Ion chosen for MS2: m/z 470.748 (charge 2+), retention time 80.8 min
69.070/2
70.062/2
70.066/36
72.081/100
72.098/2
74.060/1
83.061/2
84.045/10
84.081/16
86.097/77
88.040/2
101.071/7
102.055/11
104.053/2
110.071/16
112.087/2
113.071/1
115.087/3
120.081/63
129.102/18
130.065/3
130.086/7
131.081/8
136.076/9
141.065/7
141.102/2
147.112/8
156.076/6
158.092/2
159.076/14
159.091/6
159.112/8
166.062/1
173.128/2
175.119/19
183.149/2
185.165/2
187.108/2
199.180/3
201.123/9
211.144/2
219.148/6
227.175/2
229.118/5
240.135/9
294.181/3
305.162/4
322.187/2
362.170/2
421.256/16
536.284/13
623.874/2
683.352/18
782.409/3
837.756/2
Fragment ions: y1 +R 175.119 | y2 +F 322.187 | y3 +V 421.256 | y4 +D 536.284 | y5 +F 683.352 | b2 +AS 159.076 | y1-NH3 158.092 | y2-NH3 305.162 | b2-H2O 141.065 | b3-H2O 240.135 | a2 131.081 | int SV-CO 159.112 | int SV 187.108 | int VFD 362.170 | V immonium 72.081 | D immonium 88.040 | R-NH3 immonium 112.087 | F immonium 120.081
Hits:
* ASVFDVFR, 99%
PTMs: none | Formula: C44H65N11O12 | Calculated monoisotopic mass: 939.4814 Da | Share of listed intensity explained: 50% | Bond coverage: 6 of 7 | Source protein: Formate/nitrite transporter (PANT1444_LOCUS4879, A0A7S0E922)

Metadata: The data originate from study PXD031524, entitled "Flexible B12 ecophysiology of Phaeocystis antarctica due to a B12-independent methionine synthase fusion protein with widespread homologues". organism=Phaeocystis antarctica. Proteolysis: trypsin. The mass spectrometer used for acquisition was Q Exactive.